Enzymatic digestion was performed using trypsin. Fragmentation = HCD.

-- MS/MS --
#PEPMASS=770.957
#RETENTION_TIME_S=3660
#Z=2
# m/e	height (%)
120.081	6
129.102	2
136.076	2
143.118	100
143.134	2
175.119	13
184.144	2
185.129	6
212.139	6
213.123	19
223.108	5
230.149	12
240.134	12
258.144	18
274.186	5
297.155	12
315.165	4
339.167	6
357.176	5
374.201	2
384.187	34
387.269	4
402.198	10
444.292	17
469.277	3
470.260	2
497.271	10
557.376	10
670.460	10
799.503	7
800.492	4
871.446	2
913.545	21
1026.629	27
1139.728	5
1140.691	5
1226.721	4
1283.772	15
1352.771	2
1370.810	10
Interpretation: (cam)-ISGSILNELIGLVR
Estimated confidence: 0.80
Could also be: anything else 0.20
Observed mass: 1539.899 Da
Explained peaks: 143.118 -> a1 | 175.119 -> y1 | 230.149 -> a2 | 240.134 -> b2-H2O | 258.144 -> b2 | 274.186 -> y2 | 297.155 -> b3-H2O | 315.165 -> b3 | 339.167 -> internal-LNE-H2O | 357.176 -> internal-LNE | 374.201 -> a4 | 384.187 -> b4-H2O | 387.269 -> y3 | 402.198 -> b4 | 444.292 -> y4 | 470.260 -> internal-ILNE | 497.271 -> b5-H2O | 557.376 -> y5 | 670.460 -> y6 | 799.503 -> y7 | 871.446 -> b8 | 913.545 -> y8 | 1026.629 -> y9 | 1283.772 -> y12 | 1370.810 -> y13